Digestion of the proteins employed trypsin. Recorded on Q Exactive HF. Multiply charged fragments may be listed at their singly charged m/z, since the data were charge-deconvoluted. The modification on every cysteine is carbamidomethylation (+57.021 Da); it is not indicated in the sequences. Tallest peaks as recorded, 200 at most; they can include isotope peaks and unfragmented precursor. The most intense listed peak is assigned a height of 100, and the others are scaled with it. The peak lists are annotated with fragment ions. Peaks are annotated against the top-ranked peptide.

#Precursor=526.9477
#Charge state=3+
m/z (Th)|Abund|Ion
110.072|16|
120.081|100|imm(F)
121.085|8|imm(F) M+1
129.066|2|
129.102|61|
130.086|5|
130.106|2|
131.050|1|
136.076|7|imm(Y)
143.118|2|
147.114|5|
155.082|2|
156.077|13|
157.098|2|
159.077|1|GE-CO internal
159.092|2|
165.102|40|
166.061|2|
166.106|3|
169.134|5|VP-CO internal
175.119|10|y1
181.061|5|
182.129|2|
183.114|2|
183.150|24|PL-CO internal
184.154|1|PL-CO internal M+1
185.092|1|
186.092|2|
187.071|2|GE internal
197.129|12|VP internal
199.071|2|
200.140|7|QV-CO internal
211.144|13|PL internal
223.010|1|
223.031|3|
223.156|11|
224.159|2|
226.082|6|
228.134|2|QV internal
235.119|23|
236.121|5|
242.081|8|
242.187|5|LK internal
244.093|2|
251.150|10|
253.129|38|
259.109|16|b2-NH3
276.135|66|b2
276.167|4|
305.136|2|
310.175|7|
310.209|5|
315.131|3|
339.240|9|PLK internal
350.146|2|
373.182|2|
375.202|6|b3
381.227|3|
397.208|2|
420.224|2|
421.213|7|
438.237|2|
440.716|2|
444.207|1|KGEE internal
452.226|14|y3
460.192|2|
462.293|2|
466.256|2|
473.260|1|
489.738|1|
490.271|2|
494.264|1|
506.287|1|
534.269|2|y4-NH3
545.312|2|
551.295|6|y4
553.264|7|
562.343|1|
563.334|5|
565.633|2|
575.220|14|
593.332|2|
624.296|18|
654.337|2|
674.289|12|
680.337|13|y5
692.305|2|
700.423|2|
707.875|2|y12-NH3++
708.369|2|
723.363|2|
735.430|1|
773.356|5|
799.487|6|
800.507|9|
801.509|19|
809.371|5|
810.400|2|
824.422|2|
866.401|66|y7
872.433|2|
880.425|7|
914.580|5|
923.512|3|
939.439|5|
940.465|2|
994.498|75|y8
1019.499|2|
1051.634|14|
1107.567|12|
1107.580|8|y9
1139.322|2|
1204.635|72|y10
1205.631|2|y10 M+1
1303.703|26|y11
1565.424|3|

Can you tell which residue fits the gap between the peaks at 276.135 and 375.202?
Gap 99.067: valine (V), residue mass 99.068.

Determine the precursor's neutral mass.
Taking the proton mass 1.00728 off the m/z and then multiplying by 3 gives 1577.821 Da.

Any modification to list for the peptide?
No, none.

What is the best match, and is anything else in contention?
FQVPLKGEEVYNR
Assignment confidence: very strong

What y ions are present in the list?
y1, y3, y4, y5, y7, y8, y9, y10 and y11.